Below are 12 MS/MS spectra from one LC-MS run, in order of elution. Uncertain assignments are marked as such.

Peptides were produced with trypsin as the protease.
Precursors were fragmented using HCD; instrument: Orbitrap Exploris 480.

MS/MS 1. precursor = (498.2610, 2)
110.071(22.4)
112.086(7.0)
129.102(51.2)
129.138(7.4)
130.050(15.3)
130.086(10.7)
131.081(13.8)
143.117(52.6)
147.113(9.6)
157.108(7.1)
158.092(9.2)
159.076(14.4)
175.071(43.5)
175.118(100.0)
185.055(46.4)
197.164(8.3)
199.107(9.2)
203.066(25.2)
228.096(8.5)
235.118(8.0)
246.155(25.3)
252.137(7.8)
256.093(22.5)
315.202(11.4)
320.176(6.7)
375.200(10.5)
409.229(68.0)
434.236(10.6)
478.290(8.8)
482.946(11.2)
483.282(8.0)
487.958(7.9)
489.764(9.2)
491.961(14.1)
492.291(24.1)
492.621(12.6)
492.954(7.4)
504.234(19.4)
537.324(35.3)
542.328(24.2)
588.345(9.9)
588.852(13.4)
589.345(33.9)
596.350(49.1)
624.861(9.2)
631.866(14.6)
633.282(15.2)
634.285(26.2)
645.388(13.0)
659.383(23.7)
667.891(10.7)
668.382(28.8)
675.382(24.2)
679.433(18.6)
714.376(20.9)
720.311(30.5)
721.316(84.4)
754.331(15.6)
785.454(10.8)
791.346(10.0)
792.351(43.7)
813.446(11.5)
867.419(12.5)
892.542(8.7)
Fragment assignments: -
Plausible peptides: unknown

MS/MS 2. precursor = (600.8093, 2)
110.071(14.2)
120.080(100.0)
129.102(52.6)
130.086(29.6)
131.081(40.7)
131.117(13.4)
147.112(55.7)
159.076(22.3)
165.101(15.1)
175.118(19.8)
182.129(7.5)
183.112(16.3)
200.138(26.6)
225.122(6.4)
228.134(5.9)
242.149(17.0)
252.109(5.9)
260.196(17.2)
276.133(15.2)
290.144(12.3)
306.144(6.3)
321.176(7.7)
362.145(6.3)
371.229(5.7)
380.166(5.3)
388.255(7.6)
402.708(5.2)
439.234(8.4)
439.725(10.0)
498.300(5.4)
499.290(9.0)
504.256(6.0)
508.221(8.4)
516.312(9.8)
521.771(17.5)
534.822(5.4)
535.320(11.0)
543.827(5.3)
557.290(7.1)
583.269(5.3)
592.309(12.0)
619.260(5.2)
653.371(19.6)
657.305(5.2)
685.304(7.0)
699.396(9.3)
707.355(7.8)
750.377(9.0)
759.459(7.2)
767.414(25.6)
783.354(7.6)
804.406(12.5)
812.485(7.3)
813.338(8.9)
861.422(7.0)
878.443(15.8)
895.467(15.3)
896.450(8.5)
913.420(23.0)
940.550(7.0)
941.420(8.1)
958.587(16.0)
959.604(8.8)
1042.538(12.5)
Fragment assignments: 110.071 = imm(H), 120.080 = imm(F), 129.102 = y1-H2O, 130.086 = y1-NH3, 131.081 = a2, 147.112 = y1, 159.076 = b2, 242.149 = int(QL), 252.109 = int(NH), 260.196 = y2, 276.133 = int(FQ), 306.144 = b3, 371.229 = y3-NH3, 380.166 = int(QNH), 388.255 = y3, 439.725 = y7-NH3^2, 498.300 = y4-H2O, 499.290 = y4-NH3, 508.221 = int(QNHQ), 516.312 = y4, 521.771 = y8^2, 557.290 = y9^2, 653.371 = y5, 657.305 = a6, 685.304 = b6, 767.414 = y6, 878.443 = y7-NH3, 895.467 = y7, 913.420 = a8, 941.420 = b8, 1042.538 = y8
Plausible peptides:
* SAFQNHQQLK	almost certain
Mass error: -0.6 ppm | Residues whose order the peaks leave open: none

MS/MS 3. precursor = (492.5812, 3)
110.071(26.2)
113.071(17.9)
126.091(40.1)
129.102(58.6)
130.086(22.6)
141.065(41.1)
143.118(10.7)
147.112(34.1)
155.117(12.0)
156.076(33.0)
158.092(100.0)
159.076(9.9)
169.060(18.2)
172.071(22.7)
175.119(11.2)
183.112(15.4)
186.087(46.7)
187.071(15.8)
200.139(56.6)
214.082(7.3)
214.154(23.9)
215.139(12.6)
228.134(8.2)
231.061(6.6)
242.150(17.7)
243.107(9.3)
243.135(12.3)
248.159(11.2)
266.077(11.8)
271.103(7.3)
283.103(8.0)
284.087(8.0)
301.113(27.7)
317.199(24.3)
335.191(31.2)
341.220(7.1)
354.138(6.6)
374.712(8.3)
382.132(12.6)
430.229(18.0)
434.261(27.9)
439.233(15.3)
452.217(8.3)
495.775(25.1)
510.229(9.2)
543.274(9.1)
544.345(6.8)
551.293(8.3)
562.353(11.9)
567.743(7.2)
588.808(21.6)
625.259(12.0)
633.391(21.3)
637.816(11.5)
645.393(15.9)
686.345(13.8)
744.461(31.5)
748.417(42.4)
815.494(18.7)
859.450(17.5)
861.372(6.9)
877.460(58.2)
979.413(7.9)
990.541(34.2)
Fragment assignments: 129.102 = y1-H2O, 130.086 = y1-NH3, 147.112 = y1, 158.092 = a2, 159.076 = int(GE-CO), 169.060 = b2-NH3, 172.071 = int(NG), 186.087 = b2, 187.071 = int(GE), 200.139 = int(AK), 215.139 = int(EI-CO), 243.107 = int(ANG), 243.135 = int(EI), 248.159 = y2, 283.103 = b3-NH3, 301.113 = int(NGE), 317.199 = y6^2, 335.191 = y3, 374.712 = y7^2, 430.229 = y8-H2O^2, 434.261 = y4, 439.233 = y8^2, 495.775 = y9^2, 544.345 = y5-H2O, 551.293 = y10-H2O^2, 562.353 = y5, 588.808 = y11^2, 633.391 = y6, 748.417 = y7, 859.450 = y8-H2O, 877.460 = y8, 990.541 = y9
Plausible peptides:
* NANGEIEDAKVSTK	almost certain
Mass error: -3.1 ppm | Residues whose order the peaks leave open: N1-A2, G4-E5

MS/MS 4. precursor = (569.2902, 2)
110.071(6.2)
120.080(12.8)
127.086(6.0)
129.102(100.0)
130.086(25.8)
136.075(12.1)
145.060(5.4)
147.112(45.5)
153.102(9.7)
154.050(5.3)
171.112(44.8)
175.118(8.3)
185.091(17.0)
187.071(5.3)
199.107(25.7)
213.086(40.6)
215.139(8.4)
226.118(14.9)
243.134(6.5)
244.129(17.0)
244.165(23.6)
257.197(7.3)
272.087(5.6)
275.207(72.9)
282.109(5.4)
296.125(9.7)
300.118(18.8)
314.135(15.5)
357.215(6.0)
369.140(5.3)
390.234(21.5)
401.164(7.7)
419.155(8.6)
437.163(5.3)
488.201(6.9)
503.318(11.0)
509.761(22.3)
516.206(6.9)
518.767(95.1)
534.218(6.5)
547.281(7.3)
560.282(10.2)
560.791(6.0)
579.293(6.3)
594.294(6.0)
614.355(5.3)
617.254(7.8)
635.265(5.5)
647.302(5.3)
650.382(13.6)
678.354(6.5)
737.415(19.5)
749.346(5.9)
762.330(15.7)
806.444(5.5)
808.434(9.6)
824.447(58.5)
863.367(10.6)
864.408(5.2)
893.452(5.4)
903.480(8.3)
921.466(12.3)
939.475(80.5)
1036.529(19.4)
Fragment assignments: 120.080 = imm(F), 129.102 = y1-H2O, 130.086 = y1-NH3, 147.112 = y1, 171.112 = a2, 185.091 = int(PD-CO), 199.107 = b2, 213.086 = int(PD), 244.129 = int(DK), 257.197 = y2-H2O, 275.207 = y2, 282.109 = int(PDS-H2O), 296.125 = b3-H2O, 300.118 = int(PDS), 314.135 = b3, 357.215 = int(IDK), 390.234 = y3, 401.164 = b4, 437.163 = int(DSSF), 488.201 = b5, 503.318 = y4, 509.761 = y9-H2O^2, 518.767 = y9^2, 534.218 = int(PDSSF), 560.282 = parent-H2O^2, 617.254 = b6-H2O, 635.265 = b6, 647.302 = int(PDSSFI), 650.382 = y5, 737.415 = y6, 806.444 = y7-H2O, 824.447 = y7, 863.367 = b8, 921.466 = y8-H2O, 939.475 = y8, 1036.529 = y9
Plausible peptides:
* TPDSSFIDKK	almost certain
Mass error: -4.8 ppm | Residues whose order the peaks leave open: none

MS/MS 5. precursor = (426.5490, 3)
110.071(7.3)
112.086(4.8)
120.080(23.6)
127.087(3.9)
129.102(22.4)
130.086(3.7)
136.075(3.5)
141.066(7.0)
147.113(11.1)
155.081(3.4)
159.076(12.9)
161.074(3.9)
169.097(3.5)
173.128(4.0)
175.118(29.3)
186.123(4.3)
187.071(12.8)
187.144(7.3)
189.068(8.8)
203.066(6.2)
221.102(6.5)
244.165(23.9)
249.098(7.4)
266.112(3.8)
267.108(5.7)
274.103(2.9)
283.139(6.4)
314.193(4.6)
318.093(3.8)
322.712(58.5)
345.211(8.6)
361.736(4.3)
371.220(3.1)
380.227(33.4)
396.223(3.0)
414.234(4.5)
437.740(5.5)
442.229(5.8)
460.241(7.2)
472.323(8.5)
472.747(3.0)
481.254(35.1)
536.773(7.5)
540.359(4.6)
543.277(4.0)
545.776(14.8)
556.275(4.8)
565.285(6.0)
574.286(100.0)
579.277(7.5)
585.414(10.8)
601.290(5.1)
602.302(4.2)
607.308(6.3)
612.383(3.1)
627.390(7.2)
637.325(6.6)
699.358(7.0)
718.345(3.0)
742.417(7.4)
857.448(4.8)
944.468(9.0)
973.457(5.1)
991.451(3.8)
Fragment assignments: 120.080 = imm(F), 129.102 = y1-H2O, 130.086 = y1-NH3, 147.113 = y1, 244.165 = y2, 283.139 = b3-H2O, 345.211 = y3, 396.223 = b4-H2O, 414.234 = b4, 442.229 = y4-H2O, 460.241 = y4, 543.277 = b5, 607.308 = y5, 718.345 = y6-NH3
Plausible peptides:
* DGKIEQFDTPK	almost certain
Mass error: -3.7 ppm | Residues whose order the peaks leave open: D1-I4

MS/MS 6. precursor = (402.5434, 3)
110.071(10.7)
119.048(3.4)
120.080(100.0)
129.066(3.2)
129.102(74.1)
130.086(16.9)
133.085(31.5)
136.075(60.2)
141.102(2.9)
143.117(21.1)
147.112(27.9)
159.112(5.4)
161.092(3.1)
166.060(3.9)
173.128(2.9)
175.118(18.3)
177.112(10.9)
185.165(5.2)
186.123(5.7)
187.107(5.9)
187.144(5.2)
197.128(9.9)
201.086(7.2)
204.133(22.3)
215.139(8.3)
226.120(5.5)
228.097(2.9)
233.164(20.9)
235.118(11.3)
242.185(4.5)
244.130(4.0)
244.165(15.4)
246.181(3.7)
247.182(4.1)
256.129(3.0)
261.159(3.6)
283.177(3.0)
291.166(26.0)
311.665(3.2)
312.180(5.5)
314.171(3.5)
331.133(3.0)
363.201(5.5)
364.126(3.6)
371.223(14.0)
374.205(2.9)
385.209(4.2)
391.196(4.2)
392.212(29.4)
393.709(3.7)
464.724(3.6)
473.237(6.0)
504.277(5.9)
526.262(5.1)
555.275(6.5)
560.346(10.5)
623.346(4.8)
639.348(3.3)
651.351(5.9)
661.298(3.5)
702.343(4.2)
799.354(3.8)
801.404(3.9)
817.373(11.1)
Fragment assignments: 120.080 = imm(F), 129.102 = y1-H2O, 130.086 = y1-NH3, 136.075 = imm(Y), 147.112 = y1, 186.123 = b3-H2O^2, 187.107 = y2-NH3, 204.133 = y2, 233.164 = a2, 242.185 = int(IK), 244.130 = b4-NH3^2, 261.159 = b2, 291.166 = y3, 374.205 = y4-H2O, 391.196 = int(KDF), 392.212 = y4, 464.724 = y8-NH3^2, 473.237 = y8^2, 504.277 = b4, 555.275 = y5, 651.351 = b5, 702.343 = y6, 799.354 = y7-H2O, 817.373 = y7
Plausible peptides:
* FIKDFYTSGK	almost certain
Mass error: -3.7 ppm | Residues whose order the peaks leave open: F1-I2

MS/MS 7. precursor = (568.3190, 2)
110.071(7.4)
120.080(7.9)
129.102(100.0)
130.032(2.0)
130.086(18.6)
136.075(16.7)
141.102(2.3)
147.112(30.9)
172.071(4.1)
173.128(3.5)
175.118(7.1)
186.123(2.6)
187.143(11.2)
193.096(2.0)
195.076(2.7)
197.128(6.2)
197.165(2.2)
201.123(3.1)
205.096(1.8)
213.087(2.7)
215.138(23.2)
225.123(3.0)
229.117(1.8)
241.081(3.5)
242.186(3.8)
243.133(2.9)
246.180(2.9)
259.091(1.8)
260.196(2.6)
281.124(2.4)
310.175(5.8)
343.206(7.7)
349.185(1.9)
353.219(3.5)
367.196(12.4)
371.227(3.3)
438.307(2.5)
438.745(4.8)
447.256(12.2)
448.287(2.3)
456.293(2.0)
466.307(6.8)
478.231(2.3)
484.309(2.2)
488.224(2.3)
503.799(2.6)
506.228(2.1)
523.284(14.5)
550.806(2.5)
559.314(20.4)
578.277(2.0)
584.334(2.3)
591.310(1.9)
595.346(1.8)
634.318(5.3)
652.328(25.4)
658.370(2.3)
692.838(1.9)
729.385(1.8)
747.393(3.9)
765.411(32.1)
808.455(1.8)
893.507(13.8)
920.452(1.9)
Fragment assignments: 129.102 = y1-H2O, 130.086 = y1-NH3, 136.075 = imm(Y), 147.112 = y1, 215.138 = a2, 225.123 = b2-H2O, 242.186 = int(LK), 243.133 = b2, 310.175 = y2, 349.185 = y3-H2O, 353.219 = b3-H2O, 367.196 = y3, 371.227 = b3, 438.745 = y8-NH3^2, 447.256 = y8^2, 484.309 = b4, 503.799 = y9^2, 523.284 = y5, 559.314 = parent-H2O^2, 595.346 = b5-H2O, 634.318 = y6-H2O, 652.328 = y6, 765.411 = y7, 808.455 = b8-H2O, 893.507 = y8
Plausible peptides:
* ELKIEGVGYK	almost certain
Mass error: -4.4 ppm | Residues whose order the peaks leave open: G6-V7

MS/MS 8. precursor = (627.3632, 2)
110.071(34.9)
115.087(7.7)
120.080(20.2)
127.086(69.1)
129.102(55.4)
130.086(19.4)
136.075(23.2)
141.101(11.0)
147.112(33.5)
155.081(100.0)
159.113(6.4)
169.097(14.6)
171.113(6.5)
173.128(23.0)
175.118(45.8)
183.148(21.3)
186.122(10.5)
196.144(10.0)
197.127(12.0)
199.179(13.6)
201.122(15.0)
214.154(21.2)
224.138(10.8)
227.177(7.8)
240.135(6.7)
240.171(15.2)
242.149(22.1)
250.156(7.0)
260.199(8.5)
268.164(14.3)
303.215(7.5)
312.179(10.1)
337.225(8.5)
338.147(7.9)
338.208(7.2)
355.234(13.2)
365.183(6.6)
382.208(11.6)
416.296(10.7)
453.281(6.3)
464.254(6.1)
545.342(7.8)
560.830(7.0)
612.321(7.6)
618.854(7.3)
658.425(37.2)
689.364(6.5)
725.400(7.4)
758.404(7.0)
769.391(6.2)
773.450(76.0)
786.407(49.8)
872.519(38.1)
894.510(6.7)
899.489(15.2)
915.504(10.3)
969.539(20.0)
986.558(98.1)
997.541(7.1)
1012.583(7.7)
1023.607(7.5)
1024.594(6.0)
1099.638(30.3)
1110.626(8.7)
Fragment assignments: 127.086 = a2, 155.081 = b2, 175.118 = y1, 240.171 = a3, 250.156 = b3-H2O, 268.164 = b3, 303.215 = y2, 365.183 = b4-NH3, 382.208 = b4, 416.296 = y3, 464.254 = b5-NH3, 545.342 = y4, 618.854 = parent-NH3^2, 658.425 = y5, 773.450 = y6, 872.519 = y7, 969.539 = y8-NH3, 986.558 = y8, 1099.638 = y9
Plausible peptides:
* GPINVDLELKR	almost certain
Mass error: -1.7 ppm | Residues whose order the peaks leave open: G1-P2

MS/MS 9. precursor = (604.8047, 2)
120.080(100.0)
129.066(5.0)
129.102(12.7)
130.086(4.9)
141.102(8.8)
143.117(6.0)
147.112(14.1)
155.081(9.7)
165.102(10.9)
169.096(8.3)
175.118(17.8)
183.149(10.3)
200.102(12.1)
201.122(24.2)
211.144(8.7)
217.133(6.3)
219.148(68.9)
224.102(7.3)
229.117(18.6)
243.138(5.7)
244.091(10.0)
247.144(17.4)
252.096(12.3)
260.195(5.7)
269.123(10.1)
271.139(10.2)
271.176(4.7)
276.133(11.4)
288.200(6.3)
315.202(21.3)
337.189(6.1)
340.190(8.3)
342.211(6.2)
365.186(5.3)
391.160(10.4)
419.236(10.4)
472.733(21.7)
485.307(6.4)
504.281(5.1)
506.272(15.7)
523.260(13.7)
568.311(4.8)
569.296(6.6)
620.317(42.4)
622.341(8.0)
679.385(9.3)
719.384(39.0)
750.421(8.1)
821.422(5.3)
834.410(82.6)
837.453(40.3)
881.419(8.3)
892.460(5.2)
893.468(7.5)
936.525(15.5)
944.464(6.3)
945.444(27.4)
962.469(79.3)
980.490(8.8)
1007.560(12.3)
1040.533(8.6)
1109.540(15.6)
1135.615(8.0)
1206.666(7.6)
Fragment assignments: 120.080 = imm(F), 175.118 = y1, 219.148 = a2, 244.091 = int(QD), 247.144 = b2, 271.176 = y2-NH3, 276.133 = int(FQ), 288.200 = y2, 391.160 = int(FQD), 472.733 = y8-H2O^2, 506.272 = y4, 620.317 = y5, 719.384 = y6, 834.410 = y7, 944.464 = y8-H2O, 945.444 = y8-NH3, 962.469 = y8, 1109.540 = y9
Plausible peptides:
* VFQDVNSMLR	almost certain
Mass error: -5.9 ppm | Residues whose order the peaks leave open: S7-M8

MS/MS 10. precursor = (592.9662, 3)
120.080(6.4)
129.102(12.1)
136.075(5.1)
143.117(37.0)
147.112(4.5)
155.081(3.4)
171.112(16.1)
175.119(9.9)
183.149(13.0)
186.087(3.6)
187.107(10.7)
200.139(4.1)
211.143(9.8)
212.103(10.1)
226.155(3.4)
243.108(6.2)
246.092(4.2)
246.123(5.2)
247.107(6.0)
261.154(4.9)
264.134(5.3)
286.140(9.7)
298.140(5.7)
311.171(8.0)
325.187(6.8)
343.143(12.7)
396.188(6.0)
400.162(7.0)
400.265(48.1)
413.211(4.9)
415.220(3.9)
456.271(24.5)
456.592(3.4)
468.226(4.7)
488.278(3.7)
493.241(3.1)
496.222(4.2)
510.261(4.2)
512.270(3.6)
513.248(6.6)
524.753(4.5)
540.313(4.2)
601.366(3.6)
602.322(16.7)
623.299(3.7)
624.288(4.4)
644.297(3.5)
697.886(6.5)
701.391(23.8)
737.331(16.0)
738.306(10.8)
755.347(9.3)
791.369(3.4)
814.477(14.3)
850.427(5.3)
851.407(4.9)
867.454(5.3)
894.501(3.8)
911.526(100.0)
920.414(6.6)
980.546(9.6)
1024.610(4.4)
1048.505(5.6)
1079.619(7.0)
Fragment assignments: 120.080 = imm(F), 136.075 = imm(Y), 175.119 = y1, 264.134 = a2, 396.188 = y6^2, 524.753 = y8^2, 644.297 = y5, 791.369 = y6, 920.414 = y7, 1048.505 = y8
Plausible peptides:
* QYPNIIKEFEENPR	highly likely
Mass error: -4.2 ppm | Residues whose order the peaks leave open: Q1-I6, E10-P13

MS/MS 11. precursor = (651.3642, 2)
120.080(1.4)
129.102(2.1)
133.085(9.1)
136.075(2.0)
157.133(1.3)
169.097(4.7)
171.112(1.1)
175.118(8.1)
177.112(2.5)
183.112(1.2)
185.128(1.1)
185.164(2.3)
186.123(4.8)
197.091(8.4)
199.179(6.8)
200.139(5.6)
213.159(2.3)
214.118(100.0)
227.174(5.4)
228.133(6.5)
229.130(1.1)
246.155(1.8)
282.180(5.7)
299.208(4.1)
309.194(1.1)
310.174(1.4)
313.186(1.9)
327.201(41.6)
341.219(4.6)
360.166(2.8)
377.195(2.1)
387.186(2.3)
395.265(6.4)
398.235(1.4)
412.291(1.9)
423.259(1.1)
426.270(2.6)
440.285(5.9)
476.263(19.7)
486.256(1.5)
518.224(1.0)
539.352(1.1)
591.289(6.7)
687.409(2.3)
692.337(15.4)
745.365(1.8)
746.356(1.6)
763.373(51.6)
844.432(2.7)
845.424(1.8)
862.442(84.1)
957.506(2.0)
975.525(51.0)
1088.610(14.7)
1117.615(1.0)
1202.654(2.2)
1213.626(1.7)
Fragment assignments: 171.112 = int(VA), 175.118 = y1, 185.164 = int(IV-CO), 186.123 = a2, 197.091 = b2-NH3, 199.179 = int(II-CO), 200.139 = int(NI-CO), 213.159 = int(IV), 214.118 = b2, 227.174 = int(II), 228.133 = int(NI), 229.130 = y2-NH3, 246.155 = y2, 299.208 = a3, 309.194 = b3-H2O, 310.174 = b3-NH3, 327.201 = b3, 341.219 = int(NII), 360.166 = y3-NH3, 377.195 = y3, 387.186 = int(VATD), 412.291 = a4, 423.259 = b4-NH3, 440.285 = b4, 476.263 = y4, 539.352 = b5, 591.289 = y5, 692.337 = y6, 745.365 = y7-H2O, 763.373 = y7, 844.432 = y8-H2O, 862.442 = y8, 957.506 = y9-H2O, 975.525 = y9, 1088.610 = y10, 1202.654 = y11
Plausible peptides:
* VNIIVATDVMAR	almost certain
Mass error: -2.7 ppm | Residues whose order the peaks leave open: none

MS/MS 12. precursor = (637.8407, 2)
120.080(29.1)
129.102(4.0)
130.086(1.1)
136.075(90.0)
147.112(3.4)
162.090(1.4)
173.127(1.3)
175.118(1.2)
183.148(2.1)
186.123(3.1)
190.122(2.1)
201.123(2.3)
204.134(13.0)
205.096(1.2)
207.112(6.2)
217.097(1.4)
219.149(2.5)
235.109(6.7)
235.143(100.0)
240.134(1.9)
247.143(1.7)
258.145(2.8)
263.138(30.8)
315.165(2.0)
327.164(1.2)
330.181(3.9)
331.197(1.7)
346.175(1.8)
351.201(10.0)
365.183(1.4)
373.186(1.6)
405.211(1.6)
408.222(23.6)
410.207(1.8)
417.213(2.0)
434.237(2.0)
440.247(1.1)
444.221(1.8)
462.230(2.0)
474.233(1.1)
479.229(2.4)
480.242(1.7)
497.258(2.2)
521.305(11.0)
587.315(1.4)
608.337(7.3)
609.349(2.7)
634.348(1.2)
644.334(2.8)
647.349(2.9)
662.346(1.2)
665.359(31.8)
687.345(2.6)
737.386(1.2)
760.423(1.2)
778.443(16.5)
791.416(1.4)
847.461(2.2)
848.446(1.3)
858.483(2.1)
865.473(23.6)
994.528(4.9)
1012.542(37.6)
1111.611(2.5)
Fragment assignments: 120.080 = imm(F), 129.102 = y1-H2O, 130.086 = y1-NH3, 136.075 = imm(Y), 147.112 = y1, 173.127 = int(SL-CO), 186.123 = y2-H2O, 201.123 = int(SL), 204.134 = y2, 205.096 = int(GF), 207.112 = int(FS-CO), 217.097 = int(FS-H2O), 219.149 = int(VF-CO), 235.109 = int(FS), 235.143 = a2, 240.134 = int(SLG-H2O), 247.143 = int(VF), 258.145 = int(SLG), 263.138 = b2, 315.165 = int(GSLG), 351.201 = y3, 405.211 = int(FSLG), 408.222 = y4, 410.207 = b3, 479.229 = b4-H2O, 521.305 = y5, 608.337 = y6, 647.349 = y7-H2O, 665.359 = y7, 778.443 = y8, 847.461 = y9-H2O, 848.446 = y9-NH3, 865.473 = y9, 994.528 = y10-H2O, 1012.542 = y10, 1111.611 = y11
Plausible peptides:
* YVFSLGSLGFGK	almost certain
Mass error: -3.0 ppm | Residues whose order the peaks leave open: none